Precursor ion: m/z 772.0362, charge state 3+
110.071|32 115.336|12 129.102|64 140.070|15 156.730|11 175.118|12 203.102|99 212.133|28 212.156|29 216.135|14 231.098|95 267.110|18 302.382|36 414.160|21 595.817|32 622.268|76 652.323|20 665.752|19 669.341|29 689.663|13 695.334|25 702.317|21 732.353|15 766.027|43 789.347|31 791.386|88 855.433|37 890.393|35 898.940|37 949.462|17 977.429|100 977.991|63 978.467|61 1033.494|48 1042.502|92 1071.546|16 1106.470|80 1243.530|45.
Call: TEEGTSKPLKHESTSSYNYR - confident
Modified residues: none
Elemental formula: C98H152N28O37
Theoretical neutral mass: 2313.0873 Da
Explained intensity: 79%
Backbone bonds with an ion: 13 of 19
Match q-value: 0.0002
Neutral mass: 2313.087 Da
Stretches of unproven order: T1-E2, P8-K10, S16-Y19
Peak annotations:
977.43	y8+
203.10	a2+
231.10	b2+
1042.50	y18++
791.39	y13++
1106.47	y9+
622.27	y10++
977.99	y17++
1033.49	y18-H2O++
1243.53	y10+
766.03	precursor-H2O+++
855.43	y14++
898.94	y15++
890.39	y7+
110.07	imm H
595.82	b11-H2O++
789.35	y6+
669.34	b12++
695.33	y18+++
702.32	y5+
652.32	y17+++
267.11	internal HE
949.46	y16++
1071.55	b10+
216.14	internal SK
175.12	y1+

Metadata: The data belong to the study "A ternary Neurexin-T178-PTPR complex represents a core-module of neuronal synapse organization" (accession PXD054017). The study covers Mus musculus and Rattus norvegicus. Digested with trypsin. How were the ions fragmented? By HCD.